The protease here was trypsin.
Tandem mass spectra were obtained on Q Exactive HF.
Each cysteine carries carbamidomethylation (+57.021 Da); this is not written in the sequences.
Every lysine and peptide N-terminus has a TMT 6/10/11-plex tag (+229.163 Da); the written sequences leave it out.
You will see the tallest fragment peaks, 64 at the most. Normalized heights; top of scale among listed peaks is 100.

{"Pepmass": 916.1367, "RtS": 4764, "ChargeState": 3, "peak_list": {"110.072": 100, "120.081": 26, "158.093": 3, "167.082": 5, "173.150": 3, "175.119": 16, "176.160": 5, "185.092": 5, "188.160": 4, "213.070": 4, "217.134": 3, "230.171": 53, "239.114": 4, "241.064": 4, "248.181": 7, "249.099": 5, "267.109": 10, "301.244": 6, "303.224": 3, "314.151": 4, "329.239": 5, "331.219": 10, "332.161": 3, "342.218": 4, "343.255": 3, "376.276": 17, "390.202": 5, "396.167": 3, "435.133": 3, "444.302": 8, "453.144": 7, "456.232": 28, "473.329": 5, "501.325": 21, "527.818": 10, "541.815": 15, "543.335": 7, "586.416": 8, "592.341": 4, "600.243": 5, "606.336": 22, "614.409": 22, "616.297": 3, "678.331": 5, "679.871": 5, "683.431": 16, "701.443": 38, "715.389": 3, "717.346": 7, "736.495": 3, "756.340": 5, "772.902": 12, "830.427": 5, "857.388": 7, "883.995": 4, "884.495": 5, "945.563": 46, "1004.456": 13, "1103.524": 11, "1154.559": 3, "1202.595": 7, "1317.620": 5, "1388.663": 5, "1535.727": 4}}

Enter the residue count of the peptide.
It has 23 residues.

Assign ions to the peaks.
* 175.119 = y1 +R
* 456.232 = y4 +SGH
* 756.340 = y7 +AND
* 857.388 = y8 +T
* 1004.456 = y9 +F
* 1103.524 = y10 +V
* 1202.595 = y11 +V
* 1317.620 = y12 +D
* 1388.663 = y13 +A
* 1535.727 = y14 +F
* 331.219 = b1 +T
* 444.302 = b2 +L
* 501.325 = b3 +G
* 614.409 = b4 +I
* 701.443 = b5 +S
* 945.563 = b7 +PF
* 541.815 = b8++ +H
* 606.336 = b9++ +E
* 679.871 = b10++ +F
* 715.389 = b11++ +A
* 772.902 = b12++ +D
* 158.093 = y1-NH3
* 683.431 = b5-H2O
* 303.224 = a1
* 473.329 = a3
* 586.416 = a4
* 167.082 = internal-SP-H2O
* 185.092 = internal-SP
* 239.114 = internal-HE-CO
* 249.099 = internal-HE-H2O
* 267.109 = internal-HE
* 314.151 = internal-SPF-H2O
* 332.161 = internal-SPF
* 110.072 = Imm-H
* 120.081 = Imm-F
* 230.171 = cleaved tag

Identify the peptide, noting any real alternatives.
TLGISPFHEFADVVFTANDSGHR (confident)

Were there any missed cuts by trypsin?
It has none.

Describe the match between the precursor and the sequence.
From the calculated m/z, 916.1311, an error of +6.1 ppm follows.